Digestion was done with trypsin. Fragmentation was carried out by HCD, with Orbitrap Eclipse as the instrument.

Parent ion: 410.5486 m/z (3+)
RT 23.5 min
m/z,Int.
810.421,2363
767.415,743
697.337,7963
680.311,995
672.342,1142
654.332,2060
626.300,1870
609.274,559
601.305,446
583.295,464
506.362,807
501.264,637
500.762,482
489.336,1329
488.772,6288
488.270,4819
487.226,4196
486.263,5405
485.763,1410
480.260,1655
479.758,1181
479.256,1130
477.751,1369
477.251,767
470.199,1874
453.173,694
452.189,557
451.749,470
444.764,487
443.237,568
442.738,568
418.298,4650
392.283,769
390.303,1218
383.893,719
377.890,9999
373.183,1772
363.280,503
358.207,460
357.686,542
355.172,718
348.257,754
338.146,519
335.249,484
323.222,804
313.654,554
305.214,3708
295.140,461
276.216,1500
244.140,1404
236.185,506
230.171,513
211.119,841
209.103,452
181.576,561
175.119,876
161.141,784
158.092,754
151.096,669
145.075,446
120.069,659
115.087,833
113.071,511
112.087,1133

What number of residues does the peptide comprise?
A total of 7 residues.

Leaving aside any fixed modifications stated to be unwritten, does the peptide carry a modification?
Yes. Modification(s): a TMTpro tag on the N-terminus and phosphorylation on S6.

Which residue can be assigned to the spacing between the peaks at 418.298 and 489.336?
The match is alanine (A): gap 71.038, residue mass 71.037.

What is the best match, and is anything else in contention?
1. [TMTpro]-LARNES[Phospho]R (confident, 99%)

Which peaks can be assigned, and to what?
imm(R-17) (112.087), y1-17 (158.092), y1 (175.119), y2-98 (244.140), cleaved tag (305.214), b3^2+ (323.222), y6-98^2+ (357.686), y3-98 (373.183), parent-98^3+ (377.890), a1 (390.303), b1 (418.298), b5^2+ (444.764), y4-98 (487.226), b2 (489.336)

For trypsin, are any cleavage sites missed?
Missed after R3; count 1.